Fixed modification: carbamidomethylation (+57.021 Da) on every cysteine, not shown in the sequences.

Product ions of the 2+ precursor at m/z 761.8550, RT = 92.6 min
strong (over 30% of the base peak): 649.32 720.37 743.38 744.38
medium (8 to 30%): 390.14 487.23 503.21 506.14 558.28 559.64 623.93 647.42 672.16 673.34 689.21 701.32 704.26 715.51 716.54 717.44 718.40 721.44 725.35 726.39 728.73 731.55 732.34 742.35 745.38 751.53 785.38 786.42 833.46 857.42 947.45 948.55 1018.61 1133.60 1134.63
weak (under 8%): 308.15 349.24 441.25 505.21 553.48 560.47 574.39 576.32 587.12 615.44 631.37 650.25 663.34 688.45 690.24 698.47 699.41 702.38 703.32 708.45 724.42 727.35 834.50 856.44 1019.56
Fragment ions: {"y3 +NEK": 390.14, "y4 +D": 505.21, "y6 +GS": 649.32, "y12 2+": 688.45, "b9": 1018.61, "b10 +D": 1133.60, "y4-H2O": 487.23, "y5-H2O": 574.39, "y6-H2O": 631.37, "b7-H2O": 856.44, "b7-NH3": 857.42, "y6 iso1": 650.25, "b9 iso1": 1019.56}
Candidate peptides:
  M[Oxidation]LKLN[Deamidated]QEGSDNEK (0.45)
  M[Oxidation]LKLNQ[Deamidated]EGSDNEK (0.25)
The doubt is over which residue is modified.

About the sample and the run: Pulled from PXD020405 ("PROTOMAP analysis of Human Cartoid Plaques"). This one is from Homo sapiens. Conditions of this sample: material: carotid atherosclerotic plaque tissue; clinical group: carotid atherosclerosis; method: SDS-PAGE in-gel tryptic digest, label-free LC-MS/MS; fraction: gel band 5. Cleavage enzyme: trypsin. The peptide ions were fragmented by CID. Expect fragment mass errors of up to 0.5 m/z.